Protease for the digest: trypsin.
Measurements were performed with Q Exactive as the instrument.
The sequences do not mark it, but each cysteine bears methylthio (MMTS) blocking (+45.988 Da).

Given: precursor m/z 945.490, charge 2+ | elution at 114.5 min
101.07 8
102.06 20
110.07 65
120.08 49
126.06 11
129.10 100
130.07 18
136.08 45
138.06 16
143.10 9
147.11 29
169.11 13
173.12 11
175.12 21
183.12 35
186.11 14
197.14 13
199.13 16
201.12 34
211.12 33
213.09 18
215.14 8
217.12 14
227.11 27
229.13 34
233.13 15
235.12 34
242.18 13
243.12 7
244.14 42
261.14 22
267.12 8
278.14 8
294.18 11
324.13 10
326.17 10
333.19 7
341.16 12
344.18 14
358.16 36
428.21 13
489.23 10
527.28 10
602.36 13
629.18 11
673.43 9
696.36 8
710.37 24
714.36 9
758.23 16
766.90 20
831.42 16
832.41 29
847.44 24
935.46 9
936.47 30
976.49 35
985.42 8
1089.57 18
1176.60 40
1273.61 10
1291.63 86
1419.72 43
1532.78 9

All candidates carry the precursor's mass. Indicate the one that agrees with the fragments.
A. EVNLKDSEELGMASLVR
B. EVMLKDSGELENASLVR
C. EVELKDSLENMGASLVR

Option C.

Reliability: 90%
Identified fragments:
y_12: 1291.63
y_13: 1419.72
y_11: 1176.60
b_3: 358.16
y_9: 976.49
a_2: 201.12
precursor-H2O 2+: 936.47
y_13 2+: 710.37
y_8: 847.44
y_1: 175.12
y_14 2+: 766.90
a_1: 102.06
y_10: 1089.57
y_15 2+: 831.42
y_6: 602.36
y_12-H2O: 1273.61
y_14: 1532.78
b_6: 714.36
b_6-H2O: 696.36